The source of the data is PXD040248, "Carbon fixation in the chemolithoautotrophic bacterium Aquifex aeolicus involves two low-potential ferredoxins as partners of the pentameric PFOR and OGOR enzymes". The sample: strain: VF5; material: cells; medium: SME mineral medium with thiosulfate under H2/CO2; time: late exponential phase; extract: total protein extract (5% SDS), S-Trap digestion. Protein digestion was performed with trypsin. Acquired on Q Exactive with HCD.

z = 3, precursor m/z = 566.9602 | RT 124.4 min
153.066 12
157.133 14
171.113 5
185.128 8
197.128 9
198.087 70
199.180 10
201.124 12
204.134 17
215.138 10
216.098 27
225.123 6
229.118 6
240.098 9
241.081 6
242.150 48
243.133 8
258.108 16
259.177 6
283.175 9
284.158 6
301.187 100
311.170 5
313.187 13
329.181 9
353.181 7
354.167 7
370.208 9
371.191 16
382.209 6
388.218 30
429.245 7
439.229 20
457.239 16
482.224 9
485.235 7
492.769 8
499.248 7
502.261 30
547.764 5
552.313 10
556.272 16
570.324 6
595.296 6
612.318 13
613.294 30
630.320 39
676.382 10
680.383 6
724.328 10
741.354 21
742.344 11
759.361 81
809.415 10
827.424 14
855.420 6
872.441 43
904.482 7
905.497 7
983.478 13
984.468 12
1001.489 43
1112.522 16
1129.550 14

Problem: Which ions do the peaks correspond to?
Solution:
157.133 AL-CO internal
171.113 LG internal
185.128 AL internal
198.087 b3-H2O
204.134 y2
215.138 EL-CO internal
216.098 b3
225.123 EL-H2O internal
240.098 QE-H2O internal
242.150 LQ internal
243.133 EL internal
258.108 QE internal
283.175 y3-H2O
284.158 y3-NH3
301.187 y3
311.170 b4-H2O
313.187 ALQ internal
329.181 b4
370.208 y4-H2O
371.191 y4-NH3
388.218 y4
429.245 a6
439.229 b6-H2O
457.239 b6
485.235 y5-NH3
502.261 y5
552.313 b7-H2O
556.272 y10-H2O++
570.324 b7
613.294 y6-NH3
630.320 y6
741.354 y7-H2O
759.361 y7
809.415 b9-H2O
827.424 b9
855.420 y8-NH3
872.441 y8
983.478 y9-H2O
984.468 y9-NH3
1001.489 y9
1112.522 y10-NH3
1129.550 y10

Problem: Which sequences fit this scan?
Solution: GSALGALQELEQNSPGK
Conf.: 0.99

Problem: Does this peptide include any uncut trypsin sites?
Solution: The peptide contains none.

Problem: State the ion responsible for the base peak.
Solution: The ion y3 accounts for m/z 301.187: the last 3 residues (PGK), charge 1+.